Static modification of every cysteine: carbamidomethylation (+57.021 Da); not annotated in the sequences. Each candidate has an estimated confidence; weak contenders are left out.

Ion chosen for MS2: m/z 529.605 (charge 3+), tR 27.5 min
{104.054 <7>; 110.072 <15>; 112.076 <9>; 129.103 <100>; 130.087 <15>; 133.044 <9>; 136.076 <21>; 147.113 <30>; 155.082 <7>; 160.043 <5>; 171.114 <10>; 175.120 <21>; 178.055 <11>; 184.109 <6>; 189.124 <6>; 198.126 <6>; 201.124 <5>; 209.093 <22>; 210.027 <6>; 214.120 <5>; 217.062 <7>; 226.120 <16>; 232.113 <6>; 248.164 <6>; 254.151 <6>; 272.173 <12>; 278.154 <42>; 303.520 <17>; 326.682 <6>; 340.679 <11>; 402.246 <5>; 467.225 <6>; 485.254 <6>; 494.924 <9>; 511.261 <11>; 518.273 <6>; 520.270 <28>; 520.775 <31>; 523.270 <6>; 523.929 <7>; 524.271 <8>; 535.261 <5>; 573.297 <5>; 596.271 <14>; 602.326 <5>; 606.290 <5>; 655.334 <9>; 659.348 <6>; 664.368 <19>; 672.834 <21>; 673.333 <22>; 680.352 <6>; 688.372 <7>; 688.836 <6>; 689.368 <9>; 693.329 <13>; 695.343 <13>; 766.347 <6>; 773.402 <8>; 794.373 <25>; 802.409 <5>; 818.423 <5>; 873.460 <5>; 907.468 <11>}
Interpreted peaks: {"104.054": "M immonium", "110.072": "H immonium", "129.103": "y_1-H2O", "130.087": "y_1-NH3", "147.113": "y_1", "214.120": "internal AAA", "226.120": "b_2-NH3", "278.154": "y_2", "340.679": "b_6^2+", "518.273": "b_10-NH3^2+", "523.929": "precursor-NH3^3+", "535.261": "y_5", "606.290": "y_6", "655.334": "b_13^2+", "672.834": "y_13^2+", "673.333": "y_13^2+ isotope", "680.352": "b_6", "693.329": "y_7", "794.373": "y_8", "907.468": "y_9"}
Best match: NKAQTHLTSAAADMK
Conf.: confident, 99%
Molecular formula: C65H111N21O23S; Share of listed intensity explained: 46%; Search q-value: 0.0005; From protein: Sugar ABC transporter substrate-binding protein (chvE, A0ABT6TLF7); Residues: 231-245; Stretches of unproven order: N1-K2, A3-H6, A11-D13

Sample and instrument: Sample from Cohnella sp. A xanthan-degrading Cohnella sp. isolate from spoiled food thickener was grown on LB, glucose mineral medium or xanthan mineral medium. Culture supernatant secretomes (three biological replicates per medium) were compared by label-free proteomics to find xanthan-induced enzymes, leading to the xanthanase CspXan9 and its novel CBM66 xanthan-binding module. Conditions of this sample: strain: 56 VKM B-36720; genome: JAZDQE000000000; material: culture supernatant (secretome); extract: in-gel tryptic digest. Proteolysis was carried out with trypsin. Instrument: Q Exactive HF (fragmentation by HCD).